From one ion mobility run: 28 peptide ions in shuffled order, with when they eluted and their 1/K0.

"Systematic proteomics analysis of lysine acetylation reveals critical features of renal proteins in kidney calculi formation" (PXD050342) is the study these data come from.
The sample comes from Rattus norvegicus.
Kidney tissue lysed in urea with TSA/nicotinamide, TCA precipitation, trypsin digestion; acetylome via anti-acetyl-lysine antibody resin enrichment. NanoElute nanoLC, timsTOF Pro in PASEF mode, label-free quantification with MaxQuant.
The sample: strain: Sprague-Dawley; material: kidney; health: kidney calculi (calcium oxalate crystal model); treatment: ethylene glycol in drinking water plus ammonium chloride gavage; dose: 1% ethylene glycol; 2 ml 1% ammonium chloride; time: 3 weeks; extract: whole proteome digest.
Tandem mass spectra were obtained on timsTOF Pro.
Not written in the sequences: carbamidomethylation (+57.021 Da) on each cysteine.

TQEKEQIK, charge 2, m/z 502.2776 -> 1/K0 0.884, RT 6.3 min
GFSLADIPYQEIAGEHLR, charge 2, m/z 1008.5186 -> 1/K0 1.284, RT 76.6 min
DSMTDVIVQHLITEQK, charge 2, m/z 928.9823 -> 1/K0 1.196, RT 75.9 min
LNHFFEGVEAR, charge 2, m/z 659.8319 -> 1/K0 0.990, RT 35.0 min
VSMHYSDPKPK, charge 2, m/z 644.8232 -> 1/K0 0.965, RT 9.0 min
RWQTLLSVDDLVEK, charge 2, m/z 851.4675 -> 1/K0 1.136, RT 68.3 min
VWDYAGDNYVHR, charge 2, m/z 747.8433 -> 1/K0 1.081, RT 32.7 min
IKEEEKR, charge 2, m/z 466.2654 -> 1/K0 0.833, RT 4.0 min
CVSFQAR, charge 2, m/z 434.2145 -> 1/K0 0.816, RT 15.1 min
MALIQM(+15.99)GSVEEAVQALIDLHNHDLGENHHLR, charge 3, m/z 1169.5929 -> 1/K0 1.307, RT 80.3 min
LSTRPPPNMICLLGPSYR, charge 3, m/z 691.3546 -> 1/K0 0.874, RT 64.0 min
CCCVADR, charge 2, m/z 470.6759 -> 1/K0 0.839, RT 7.6 min
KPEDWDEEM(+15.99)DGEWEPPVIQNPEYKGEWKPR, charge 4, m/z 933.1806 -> 1/K0 1.119, RT 62.4 min
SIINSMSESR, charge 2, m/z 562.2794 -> 1/K0 0.904, RT 25.7 min
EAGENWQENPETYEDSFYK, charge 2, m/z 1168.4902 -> 1/K0 1.252, RT 53.8 min
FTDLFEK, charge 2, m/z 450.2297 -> 1/K0 0.811, RT 42.6 min
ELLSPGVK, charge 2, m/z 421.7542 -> 1/K0 0.792, RT 25.3 min
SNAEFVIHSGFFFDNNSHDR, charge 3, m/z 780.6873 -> 1/K0 1.042, RT 60.9 min
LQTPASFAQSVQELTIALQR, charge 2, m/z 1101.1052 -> 1/K0 1.254, RT 82.0 min
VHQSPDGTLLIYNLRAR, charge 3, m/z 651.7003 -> 1/K0 0.918, RT 33.4 min
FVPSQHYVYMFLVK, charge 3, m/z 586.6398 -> 1/K0 0.850, RT 71.7 min
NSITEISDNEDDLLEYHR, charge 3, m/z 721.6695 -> 1/K0 0.955, RT 53.4 min
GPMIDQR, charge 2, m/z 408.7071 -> 1/K0 0.780, RT 12.3 min
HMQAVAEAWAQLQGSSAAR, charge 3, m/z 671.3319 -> 1/K0 0.984, RT 55.0 min
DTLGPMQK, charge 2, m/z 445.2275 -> 1/K0 0.800, RT 16.7 min
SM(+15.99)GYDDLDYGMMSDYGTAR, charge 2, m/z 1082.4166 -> 1/K0 1.204, RT 56.8 min
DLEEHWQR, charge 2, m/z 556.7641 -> 1/K0 0.913, RT 18.8 min
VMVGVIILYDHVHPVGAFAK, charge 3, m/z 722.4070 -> 1/K0 0.988, RT 76.7 min